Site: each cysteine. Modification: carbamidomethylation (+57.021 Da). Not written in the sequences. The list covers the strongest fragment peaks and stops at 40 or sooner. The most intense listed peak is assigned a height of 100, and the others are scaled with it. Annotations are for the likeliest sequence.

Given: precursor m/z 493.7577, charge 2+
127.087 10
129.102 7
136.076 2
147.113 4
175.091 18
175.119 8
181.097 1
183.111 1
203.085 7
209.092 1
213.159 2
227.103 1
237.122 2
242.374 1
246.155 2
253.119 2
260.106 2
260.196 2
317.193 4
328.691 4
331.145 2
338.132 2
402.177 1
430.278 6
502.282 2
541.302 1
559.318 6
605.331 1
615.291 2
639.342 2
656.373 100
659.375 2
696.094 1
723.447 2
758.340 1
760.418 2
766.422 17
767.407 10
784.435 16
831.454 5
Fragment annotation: 656.37 -> y6; 175.09 -> a2; 766.42 -> y7-H2O; 784.44 -> y7; 767.41 -> y7-NH3; 175.12 -> y1; 203.09 -> b2; 430.28 -> y4; 559.32 -> y5; 317.19 -> y3; 328.69 -> y6++; 246.16 -> y2; 260.11 -> internal-MQ; 639.34 -> y6-NH3; 331.15 -> b3; 227.10 -> internal-PE; 541.30 -> y5-H2O; 209.09 -> internal-PE-H2O
Ranking: {"AMQPELAAR": "99%"}
Precursor error: -0.7 ppm | Intensity explained: 79% | Bonds covered: 7 of 8 | Measured neutral mass: 985.501 Da

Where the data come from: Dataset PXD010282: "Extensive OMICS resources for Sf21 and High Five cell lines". The study's record names Spodoptera frugiperda and Trichoplusia ni. Recorded for this sample: strain: High Five; material: cells; extract: tryptic peptides, high pH reversed-phase prefractionated; method: MaxQuant Andromeda peak list, HCD FTMS. Enzyme used for proteolysis: trypsin. Peaks come from MaxQuant's processed lists, in which most multiply charged fragments are given as 1+.